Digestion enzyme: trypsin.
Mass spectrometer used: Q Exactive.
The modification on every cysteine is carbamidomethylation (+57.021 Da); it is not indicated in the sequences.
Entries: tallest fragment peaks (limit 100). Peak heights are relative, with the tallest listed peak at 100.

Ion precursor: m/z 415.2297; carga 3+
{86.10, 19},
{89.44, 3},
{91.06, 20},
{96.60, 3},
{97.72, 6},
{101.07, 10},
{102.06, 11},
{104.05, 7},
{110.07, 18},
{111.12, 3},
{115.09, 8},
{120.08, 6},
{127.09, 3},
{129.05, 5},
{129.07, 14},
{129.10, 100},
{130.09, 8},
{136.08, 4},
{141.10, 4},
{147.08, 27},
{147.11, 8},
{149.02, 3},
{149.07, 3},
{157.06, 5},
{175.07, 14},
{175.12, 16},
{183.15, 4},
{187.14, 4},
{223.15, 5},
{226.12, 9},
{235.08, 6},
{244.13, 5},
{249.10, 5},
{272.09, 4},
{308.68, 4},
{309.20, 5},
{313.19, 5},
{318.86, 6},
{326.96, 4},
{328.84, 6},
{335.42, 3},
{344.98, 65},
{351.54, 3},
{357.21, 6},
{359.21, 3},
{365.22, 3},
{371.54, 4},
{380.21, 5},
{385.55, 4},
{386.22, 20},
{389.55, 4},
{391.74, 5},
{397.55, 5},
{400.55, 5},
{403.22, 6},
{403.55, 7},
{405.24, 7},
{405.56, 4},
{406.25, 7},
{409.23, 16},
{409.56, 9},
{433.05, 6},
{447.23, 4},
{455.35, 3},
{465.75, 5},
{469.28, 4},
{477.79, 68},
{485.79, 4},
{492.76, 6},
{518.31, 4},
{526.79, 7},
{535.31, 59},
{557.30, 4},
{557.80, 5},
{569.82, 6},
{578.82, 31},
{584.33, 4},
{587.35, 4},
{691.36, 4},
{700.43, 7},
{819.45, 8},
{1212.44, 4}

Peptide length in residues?
11 amino acid residues.

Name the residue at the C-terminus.
Arginine (R).

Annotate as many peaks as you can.
175.12 → y1
359.21 → y3
308.68 → y5++
365.22 → y6++
477.79 → y8++
318.86 → y8+++
535.31 → y9++
357.21 → y9+++
578.82 → y10++
386.22 → y10+++
175.07 → b2
405.24 → y7-NH3++
469.28 → y8-NH3++
526.79 → y9-NH3++
569.82 → y10-H2O++
157.06 → b2-H2O
272.09 → b3-H2O
147.08 → a2
409.23 → precursor-H2O+++
409.56 → precursor-NH3+++
86.10 → imm L/I

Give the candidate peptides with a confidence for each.
SSDKPIRTPSR
Confidence: 99%